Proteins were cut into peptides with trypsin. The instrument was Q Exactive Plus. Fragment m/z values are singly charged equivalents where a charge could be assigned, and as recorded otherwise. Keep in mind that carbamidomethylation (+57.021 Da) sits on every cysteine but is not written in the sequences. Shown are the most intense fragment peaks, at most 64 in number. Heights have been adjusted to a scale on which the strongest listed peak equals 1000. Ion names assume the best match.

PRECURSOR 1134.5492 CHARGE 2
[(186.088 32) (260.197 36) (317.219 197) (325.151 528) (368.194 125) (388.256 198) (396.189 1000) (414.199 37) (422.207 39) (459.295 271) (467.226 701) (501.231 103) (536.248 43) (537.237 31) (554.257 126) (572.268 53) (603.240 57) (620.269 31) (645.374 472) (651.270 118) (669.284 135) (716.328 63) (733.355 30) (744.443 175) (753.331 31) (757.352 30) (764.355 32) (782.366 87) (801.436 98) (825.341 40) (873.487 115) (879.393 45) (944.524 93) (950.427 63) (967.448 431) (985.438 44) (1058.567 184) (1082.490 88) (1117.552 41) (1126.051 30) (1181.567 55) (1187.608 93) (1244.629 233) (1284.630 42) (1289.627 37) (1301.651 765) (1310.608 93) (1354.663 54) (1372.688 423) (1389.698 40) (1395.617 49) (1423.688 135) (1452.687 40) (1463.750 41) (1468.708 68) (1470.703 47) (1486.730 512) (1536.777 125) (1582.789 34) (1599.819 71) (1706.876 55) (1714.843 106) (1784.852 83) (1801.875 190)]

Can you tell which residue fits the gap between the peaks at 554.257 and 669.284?
Observed 115.027, residue mass 115.027, matched to aspartate (D).

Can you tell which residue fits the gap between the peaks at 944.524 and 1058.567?
The distance between the peaks is 114.043, which fits the residue mass of asparagine (N), 114.043.

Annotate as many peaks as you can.
y2 +LK 260.197
y3 +G 317.219
y4 +A 388.256
y5 +A 459.295
y6 +W 645.374
y7 +V 744.443
y8 +E 873.487
y9 +A 944.524
y10 +N 1058.567
y11 +E 1187.608
y12 +G 1244.629
y13 +G 1301.651
y14 +A 1372.688
y15 +N 1486.730
y16 +L 1599.819
y17 +D 1714.843
y18 +S 1801.875
b3 +(-17.03)-QVN 325.151
b4 +A 396.189
b5 +A 467.226
b6 +S 554.257
b7 +D 669.284
b8 +L 782.366
b10 +NA 967.448
b15 1395.617
y13-17 1284.630
y15-18 1468.708
y16-17 1582.789
y18-17 1784.852
b6-18 536.248
b7-18 651.270
b8-18 764.355
b9-17 879.393
b10-17 950.427
a4 368.194
internal NA 186.088
internal DLNA 414.199

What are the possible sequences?
(-17.03)-QVNAASDLNAGGENAEVWAAGLK
Confidence: 0.99

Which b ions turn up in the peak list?
b3, b4, b5, b6, b7, b8, b10 and b15.

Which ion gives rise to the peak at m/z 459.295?
The identity of the m/z 459.295 peak is y5: the last 5 residues (AAGLK), charge 1+.